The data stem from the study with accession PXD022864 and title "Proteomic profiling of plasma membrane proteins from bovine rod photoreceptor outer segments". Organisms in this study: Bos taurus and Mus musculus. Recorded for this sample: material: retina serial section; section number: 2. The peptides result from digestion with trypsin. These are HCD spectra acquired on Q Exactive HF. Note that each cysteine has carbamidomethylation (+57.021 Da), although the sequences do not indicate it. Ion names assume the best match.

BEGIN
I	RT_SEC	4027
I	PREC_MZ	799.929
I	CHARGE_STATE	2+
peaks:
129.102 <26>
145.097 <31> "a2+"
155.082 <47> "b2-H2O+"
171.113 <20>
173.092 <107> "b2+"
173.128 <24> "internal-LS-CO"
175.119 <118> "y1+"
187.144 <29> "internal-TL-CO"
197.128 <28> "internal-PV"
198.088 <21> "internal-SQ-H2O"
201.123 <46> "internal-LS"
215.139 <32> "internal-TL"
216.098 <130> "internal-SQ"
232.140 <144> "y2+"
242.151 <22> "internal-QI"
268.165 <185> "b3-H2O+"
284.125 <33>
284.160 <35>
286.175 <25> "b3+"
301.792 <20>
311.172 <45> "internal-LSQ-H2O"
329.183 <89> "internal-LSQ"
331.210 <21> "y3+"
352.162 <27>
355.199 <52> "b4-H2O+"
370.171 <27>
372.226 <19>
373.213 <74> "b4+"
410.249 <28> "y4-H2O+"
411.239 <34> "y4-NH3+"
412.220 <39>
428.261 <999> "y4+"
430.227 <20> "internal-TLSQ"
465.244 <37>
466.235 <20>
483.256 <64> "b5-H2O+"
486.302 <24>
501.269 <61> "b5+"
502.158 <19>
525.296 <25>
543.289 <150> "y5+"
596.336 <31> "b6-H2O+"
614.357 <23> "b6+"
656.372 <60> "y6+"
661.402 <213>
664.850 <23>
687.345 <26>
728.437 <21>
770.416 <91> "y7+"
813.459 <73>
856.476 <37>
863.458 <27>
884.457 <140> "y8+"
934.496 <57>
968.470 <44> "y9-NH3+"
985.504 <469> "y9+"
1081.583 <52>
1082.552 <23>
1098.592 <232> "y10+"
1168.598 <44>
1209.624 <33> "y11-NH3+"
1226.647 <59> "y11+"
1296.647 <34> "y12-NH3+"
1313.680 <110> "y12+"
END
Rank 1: ATLSQITNNIDPVGR (0.99)
PTMs: none; Cleavages seen: 13 of 14; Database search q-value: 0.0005; Order taken from the database: A1-T2